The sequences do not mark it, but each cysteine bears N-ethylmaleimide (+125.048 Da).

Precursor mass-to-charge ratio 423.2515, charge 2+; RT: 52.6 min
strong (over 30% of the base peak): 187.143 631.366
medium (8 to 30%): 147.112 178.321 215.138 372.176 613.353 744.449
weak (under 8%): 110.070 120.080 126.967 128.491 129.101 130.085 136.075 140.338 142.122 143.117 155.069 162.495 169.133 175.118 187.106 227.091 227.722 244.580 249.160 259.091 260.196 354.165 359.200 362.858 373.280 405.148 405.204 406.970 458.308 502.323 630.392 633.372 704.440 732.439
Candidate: TIEELLK
Est. probability: 0.98
Calculated mass: 844.4906 Da; Precursor error: -2.5 ppm; Matched intensity: 73%; Backbone bonds with an ion: 6 of 6; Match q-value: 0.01; Neutral mass: 844.488 Da; Order not fixed by the main ion series: none
Peak identities:
187.143	a2+
631.366	y5+
372.176	int IEE
147.112	y1+
215.138	b2+
613.353	y5-H2O+
744.449	y6+
260.196	y2+
259.091	int EE
502.323	y4+
129.101	y1-H2O+
373.280	y3+
354.165	int IEE-H2O
130.085	y1-NH3+

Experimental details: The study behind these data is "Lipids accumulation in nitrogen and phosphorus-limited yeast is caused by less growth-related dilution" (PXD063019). The study covers Yarrowia lipolytica and Rhodotorula toruloides. Sample conditions: strain: IFO0880; material: cells; method: label-free data-dependent acquisition, Orbitrap Fusion Lumos. Proteins were cut into peptides with trypsin. Acquired with HCD fragmentation.